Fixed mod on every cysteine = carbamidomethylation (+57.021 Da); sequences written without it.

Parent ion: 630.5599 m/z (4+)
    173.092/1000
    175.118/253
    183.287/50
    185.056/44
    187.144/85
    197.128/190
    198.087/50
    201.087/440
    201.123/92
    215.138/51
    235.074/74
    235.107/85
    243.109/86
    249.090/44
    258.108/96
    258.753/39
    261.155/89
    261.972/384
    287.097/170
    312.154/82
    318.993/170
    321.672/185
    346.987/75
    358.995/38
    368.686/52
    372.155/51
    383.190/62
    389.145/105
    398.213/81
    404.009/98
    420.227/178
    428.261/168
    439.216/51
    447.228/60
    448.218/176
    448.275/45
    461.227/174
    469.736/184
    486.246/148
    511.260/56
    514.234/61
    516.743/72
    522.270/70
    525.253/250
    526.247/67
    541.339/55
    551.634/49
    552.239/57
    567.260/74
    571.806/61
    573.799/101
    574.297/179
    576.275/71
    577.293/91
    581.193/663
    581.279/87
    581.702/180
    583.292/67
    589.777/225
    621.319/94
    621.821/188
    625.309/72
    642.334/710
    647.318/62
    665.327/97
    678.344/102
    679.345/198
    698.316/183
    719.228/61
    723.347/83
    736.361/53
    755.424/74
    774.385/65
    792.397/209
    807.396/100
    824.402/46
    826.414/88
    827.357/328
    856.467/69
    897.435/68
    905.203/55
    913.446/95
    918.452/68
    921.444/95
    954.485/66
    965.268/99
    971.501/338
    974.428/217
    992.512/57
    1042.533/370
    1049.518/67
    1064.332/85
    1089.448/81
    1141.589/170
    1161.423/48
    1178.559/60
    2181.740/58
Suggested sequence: AEPSEHTIAANQEVAN(deam)TLPFHNK (confidence 0.90)
Calculated monoisotopic mass: 2518.2088 Da
Intensity explained: 34%
Backbone bonds with an ion: 10 of 22
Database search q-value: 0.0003
Precursor neutral mass: 2518.210 Da
Order not fixed by the main ion series: A1-E2, P3-A9, A10-E13, P19-F20, N22-K23
Fragment matches: 261.16 y2, 398.21 y3, 642.33 y5, 321.67 y5++, 755.42 y6, 856.47 y7, 971.50 y8, 486.25 y8++, 1042.53 y9, 1141.59 y10, 792.40 y14++, 201.09 b2, 625.31 y5-NH3, 420.23 y7-NH3++, 954.49 y8-NH3, 1178.56 b22-NH3++, 173.09 a2, 552.24 PSEHT internal, 665.33 PSEHTI internal

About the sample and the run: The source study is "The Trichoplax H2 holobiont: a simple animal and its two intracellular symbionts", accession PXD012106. Organism: Trichoplax sp. H2. Protease for the digest: trypsin. The instrument was Q Exactive, and the fragmentation method was HCD.